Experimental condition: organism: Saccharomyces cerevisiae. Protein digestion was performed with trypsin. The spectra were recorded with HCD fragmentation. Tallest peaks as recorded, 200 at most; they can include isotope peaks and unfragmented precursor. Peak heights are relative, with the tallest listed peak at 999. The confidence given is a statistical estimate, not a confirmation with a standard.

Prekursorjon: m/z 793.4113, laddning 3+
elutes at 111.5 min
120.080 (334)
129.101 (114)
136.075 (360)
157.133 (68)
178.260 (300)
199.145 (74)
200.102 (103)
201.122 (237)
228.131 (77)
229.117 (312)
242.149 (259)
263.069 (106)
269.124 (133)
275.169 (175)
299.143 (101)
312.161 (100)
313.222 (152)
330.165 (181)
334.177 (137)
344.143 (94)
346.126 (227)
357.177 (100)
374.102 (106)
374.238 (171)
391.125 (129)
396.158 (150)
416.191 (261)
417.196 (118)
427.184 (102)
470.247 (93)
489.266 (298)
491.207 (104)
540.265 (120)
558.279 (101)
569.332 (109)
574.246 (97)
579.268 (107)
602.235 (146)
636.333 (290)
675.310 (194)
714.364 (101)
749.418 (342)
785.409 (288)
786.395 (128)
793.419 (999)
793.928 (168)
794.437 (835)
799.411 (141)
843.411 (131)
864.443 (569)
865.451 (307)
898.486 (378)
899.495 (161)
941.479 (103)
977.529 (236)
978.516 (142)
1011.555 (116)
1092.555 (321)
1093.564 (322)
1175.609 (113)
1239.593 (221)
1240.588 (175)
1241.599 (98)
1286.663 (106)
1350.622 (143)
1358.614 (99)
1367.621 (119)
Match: LAGVEVSELIQM(+15.99)DLDLFDVQK
Chance of being right: 0.99
Formula: C105H172N24O36S
Monoisotopic mass: 2377.2087 Da
Share of listed intensity explained: 50%
Bond coverage: 13 of 20
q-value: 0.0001
Observed mass: 2377.212 Da
Ion assignments:
| m/z | ion |
|---|---|
| 275.169 | y2+ |
| 374.238 | y3+ |
| 489.266 | y4+ |
| 636.333 | y5+ |
| 749.418 | y6+ |
| 864.443 | y7+ |
| 977.529 | y8+ |
| 1092.555 | y9+ |
| 1239.593 | y10+ |
| 242.149 | b3+ |
| 569.332 | b6+ |
| 785.409 | b8+ |
| 898.486 | b9+ |
| 1286.663 | b12+ |
| 129.101 | y1-H2O+ |
| 1350.622 | y11-NH3+ |
| 157.133 | a2+ |
| 201.122 | internal VE-CO |
| 229.117 | internal VE |
| 263.069 | internal M(+15.99)D |
| 330.165 | internal SEL |
| 344.143 | internal DLD |
| 357.177 | internal AGVE |
| 391.125 | internal QM(+15.99)D |
| 120.080 | imm. F |
| 865.451 | y7+ isotope |
| 899.495 | b9+ isotope |
| 1093.564 | y9+ isotope |
| 1240.588 | y10+ isotope |
| 1241.599 | y10+ 2nd isotope |